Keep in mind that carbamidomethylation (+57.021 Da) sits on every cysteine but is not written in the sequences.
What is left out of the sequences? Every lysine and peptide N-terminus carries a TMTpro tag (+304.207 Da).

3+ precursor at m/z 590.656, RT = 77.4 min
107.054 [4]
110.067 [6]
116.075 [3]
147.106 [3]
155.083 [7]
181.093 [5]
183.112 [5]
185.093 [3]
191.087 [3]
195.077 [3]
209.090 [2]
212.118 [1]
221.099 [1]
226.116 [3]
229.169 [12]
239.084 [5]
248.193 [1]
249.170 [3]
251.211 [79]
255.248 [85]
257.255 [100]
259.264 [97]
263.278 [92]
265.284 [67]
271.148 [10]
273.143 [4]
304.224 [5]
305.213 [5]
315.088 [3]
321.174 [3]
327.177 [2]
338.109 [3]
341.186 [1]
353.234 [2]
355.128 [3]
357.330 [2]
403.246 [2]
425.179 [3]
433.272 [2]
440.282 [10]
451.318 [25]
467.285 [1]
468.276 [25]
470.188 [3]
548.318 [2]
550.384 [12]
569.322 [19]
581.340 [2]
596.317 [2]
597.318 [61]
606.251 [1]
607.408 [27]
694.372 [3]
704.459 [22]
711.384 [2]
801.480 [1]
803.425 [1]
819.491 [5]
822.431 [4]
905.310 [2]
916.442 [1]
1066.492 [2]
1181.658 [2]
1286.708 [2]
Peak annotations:
ion	m/z
y1	451.318
y2	550.384
y3	607.408
y4	704.459
y5	819.491
b1	468.276
b2	597.318
b3	694.372
b4	822.431
b6	1066.492
y5-H2O	801.480
a1	440.282
a2	569.322
int(PQED)	470.188
whole tag	305.213
Candidates:
1. YEPQEDPGVK: 99%
Mods: only the fixed ones
Molecular formula: C67[13C]14H126N14[15N]4O25
Theoretical neutral mass: 1768.9493 Da
Explained intensity: 26%
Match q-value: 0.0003
Measured neutral mass: 1768.946 Da
Peptide ends: one end was not made by the enzyme
Residues whose order the peaks leave open: none

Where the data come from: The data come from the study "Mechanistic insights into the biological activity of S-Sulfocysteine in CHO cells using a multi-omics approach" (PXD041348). Taxon: Cricetulus griseus. Experimental condition: run type: fraction series; strain: CHO-K1 GS; material: cells; extract: tryptic peptides, high pH reversed-phase fraction; fraction: fraction 1. Cleavage enzyme: trypsin. The instrument used was timsTOF Pro.